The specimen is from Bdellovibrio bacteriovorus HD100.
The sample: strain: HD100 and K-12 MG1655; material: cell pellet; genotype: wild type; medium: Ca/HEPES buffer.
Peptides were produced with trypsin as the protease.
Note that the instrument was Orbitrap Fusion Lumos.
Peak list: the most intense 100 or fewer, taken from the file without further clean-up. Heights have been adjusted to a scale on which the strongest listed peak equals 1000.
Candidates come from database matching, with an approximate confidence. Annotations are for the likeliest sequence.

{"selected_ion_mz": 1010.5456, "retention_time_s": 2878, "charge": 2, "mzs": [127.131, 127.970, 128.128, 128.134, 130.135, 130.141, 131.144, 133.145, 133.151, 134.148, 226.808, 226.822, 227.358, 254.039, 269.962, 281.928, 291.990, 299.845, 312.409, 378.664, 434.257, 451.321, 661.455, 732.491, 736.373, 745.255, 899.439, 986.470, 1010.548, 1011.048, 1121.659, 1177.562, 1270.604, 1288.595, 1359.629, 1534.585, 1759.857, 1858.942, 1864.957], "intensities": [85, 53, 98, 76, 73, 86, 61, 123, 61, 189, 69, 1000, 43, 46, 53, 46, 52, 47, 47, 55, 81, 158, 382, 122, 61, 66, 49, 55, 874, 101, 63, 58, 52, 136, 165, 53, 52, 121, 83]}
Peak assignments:
| m/z | ion |
|---|---|
| 451.32 | y(1) |
| 661.46 | y(3) |
| 732.49 | y(4) |
| 1121.66 | y(8) |
| 434.26 | b(1) |
| 736.37 | b(4) |
| 899.44 | b(5) |
| 986.47 | b(6) |
| 1288.60 | b(9) |
| 1359.63 | b(10) |
| 1010.55 | precursor²⁺ |
| 127.13 | reporter ion |
| 128.13 | reporter ion |
| 128.13 | reporter ion |
| 130.14 | reporter ion |
| 130.14 | reporter ion |
| 131.14 | reporter ion |
| 133.15 | reporter ion |
| 133.15 | reporter ion |
| 134.15 | reporter ion |
| 1011.05 | precursor²⁺ isotope |
Best candidate: [TMTpro]-ESQSYSSSQAPLK[TMTpro] [high, 99%]
Modified residues: a TMTpro tag on the N-terminus and a TMTpro tag on K13
Precursor error: -0.2 ppm
Matched intensity: 61%
Bonds covered: 7 of 12
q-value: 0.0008
Protein match: Sensory/regulatory protein RpfC (Bd3430, Q6MHV5)
Location: 472-484
Measured neutral mass: 2019.077 Da
Residues whose order the peaks leave open: S2-S4, S7-Q9, P11-L12